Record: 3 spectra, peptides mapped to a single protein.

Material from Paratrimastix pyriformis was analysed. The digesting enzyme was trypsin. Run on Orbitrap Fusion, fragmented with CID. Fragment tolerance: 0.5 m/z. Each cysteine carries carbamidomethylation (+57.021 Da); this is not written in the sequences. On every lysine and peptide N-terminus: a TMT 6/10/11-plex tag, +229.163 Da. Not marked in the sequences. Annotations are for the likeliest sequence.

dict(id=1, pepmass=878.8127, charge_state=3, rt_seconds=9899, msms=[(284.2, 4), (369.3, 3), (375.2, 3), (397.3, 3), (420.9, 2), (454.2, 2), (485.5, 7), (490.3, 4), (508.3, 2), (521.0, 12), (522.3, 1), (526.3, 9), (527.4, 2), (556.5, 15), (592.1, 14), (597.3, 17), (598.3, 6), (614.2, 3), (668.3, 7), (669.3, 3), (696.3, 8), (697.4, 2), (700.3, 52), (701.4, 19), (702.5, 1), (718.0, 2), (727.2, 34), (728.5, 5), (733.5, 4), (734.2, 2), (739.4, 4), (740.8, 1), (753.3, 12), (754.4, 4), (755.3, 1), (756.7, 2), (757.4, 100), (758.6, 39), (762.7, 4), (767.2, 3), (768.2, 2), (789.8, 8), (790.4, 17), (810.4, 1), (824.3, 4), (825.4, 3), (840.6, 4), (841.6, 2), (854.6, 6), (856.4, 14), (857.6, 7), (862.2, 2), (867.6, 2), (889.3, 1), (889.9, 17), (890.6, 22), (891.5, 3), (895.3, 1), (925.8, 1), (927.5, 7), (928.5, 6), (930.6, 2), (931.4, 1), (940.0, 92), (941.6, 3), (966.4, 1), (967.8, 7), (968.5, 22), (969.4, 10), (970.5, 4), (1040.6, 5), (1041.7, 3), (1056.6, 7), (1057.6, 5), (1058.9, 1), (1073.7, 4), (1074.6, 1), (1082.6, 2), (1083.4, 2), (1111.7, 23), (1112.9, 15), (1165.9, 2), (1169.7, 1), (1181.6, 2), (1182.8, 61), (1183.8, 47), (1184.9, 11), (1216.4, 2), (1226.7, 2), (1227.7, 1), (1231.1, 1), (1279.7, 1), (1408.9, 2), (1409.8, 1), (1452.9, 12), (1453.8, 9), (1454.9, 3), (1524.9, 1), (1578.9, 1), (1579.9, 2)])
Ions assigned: y3 (375.2); y4 (490.3); y6 (700.3); y7 (757.4); y8 (856.4); y9 (927.5); y10 (1056.6); y12 (1226.7); y14 (1452.9); y14++ (727.2); y15++ (762.7); b6 (840.6); b8 (1040.6); b8++ (521.0); b9 (1111.7); b9++ (556.5); b10 (1182.8); b10++ (592.1); b12 (1408.9); b13++ (733.5); b14++ (790.4); b15++ (854.6); b16++ (889.9); b17++ (940.0); b18++ (968.5); y7-H2O (739.4); y15-H2O++ (753.3); b4-NH3 (597.3); b17-H2O++ (930.6); b12-H2O++ or b12-NH3++ (696.3); b4-NH3 isotope (598.3); y6 isotope (701.4); b6 isotope (841.6); y8 isotope (857.6); y9 isotope (928.5); b8 isotope (1041.7); y10 isotope (1057.6); b10 isotope (1183.8); y12 isotope (1227.7); b12 isotope (1409.8); y14 isotope (1453.8)
Call: VGLDLLEAAAPEGIEAVGPLDAER (0.99)

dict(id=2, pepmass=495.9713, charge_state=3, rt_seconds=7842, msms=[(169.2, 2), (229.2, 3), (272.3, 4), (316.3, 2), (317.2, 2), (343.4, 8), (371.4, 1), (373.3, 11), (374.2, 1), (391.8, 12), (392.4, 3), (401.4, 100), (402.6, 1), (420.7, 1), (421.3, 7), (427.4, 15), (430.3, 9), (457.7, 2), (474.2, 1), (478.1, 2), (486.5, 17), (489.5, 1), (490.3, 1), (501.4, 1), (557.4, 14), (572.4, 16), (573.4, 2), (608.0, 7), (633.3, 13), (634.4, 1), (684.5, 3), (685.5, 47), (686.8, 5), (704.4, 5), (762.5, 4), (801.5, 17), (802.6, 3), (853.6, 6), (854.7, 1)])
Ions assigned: y2 (272.3); y3 (373.3); y4 (486.5); y5 (633.3); y5++ (317.2); y6 (704.4); y7 (801.5); y7++ (401.4); y8++ (457.7); b1 (343.4); b2 (430.3); b5 (685.5); b6++ (391.8); b7 (853.6); b7++ (427.4); b9++ (557.4); b10++ (608.0); b4 or y11++ (572.4); y3 isotope (374.2); y5 isotope (634.4); y7 isotope (802.6); b7 isotope (854.7)
Call: LSAALPAFITPR (0.99)

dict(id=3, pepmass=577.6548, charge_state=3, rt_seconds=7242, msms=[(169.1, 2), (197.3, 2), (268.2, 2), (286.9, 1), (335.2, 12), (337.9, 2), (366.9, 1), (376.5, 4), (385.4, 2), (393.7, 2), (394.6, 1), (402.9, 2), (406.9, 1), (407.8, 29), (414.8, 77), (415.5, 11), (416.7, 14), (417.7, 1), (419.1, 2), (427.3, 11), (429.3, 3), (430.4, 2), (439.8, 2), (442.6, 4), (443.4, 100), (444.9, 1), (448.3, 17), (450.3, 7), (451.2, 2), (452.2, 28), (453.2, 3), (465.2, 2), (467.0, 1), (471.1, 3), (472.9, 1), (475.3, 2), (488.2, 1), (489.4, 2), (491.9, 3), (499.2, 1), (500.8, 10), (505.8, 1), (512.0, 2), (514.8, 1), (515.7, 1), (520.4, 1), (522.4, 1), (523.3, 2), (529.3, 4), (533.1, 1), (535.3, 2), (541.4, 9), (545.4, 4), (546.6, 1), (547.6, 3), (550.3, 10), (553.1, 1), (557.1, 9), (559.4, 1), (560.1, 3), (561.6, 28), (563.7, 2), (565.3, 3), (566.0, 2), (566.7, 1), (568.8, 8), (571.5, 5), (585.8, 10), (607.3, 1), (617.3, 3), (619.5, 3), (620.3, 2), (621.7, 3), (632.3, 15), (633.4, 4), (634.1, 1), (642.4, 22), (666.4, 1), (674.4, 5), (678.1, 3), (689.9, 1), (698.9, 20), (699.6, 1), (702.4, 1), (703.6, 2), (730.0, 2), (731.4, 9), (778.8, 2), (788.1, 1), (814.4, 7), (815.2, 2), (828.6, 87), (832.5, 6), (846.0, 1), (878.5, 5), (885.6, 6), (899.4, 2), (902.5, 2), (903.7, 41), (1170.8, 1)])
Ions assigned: y2 (335.2); y3 (448.3); y4 (561.6); y5 (632.3); y7 (828.6); y7++ (414.8); y8++ (450.3); y10++ (529.3); b3 (545.4); b4 (674.4); b6 (832.5); b6++ (416.7); b7 (903.7); b7++ (452.2); b9++ (550.3); b10++ (585.8); b11++ (642.4); b12++ (698.9); b6-H2O (814.4); b7-H2O (885.6); b7-H2O++ (443.4); b9-H2O++ (541.4); y9++ or b8++ (500.8); b5 or y6 (731.4); y5 isotope (633.4)
Call: AMLEGTAPVAILCR (0.99)

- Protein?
  Uncharacterized protein (PAPYR_3381, A0ABQ8UQP6).

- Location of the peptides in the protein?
  LSAALPAFITPR (488-499), AMLEGTAPVAILCR (687-700), VGLDLLEAAAPEGIEAVGPLDAER (937-960).

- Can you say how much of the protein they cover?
  4% of the sequence (50 out of 1272 residues).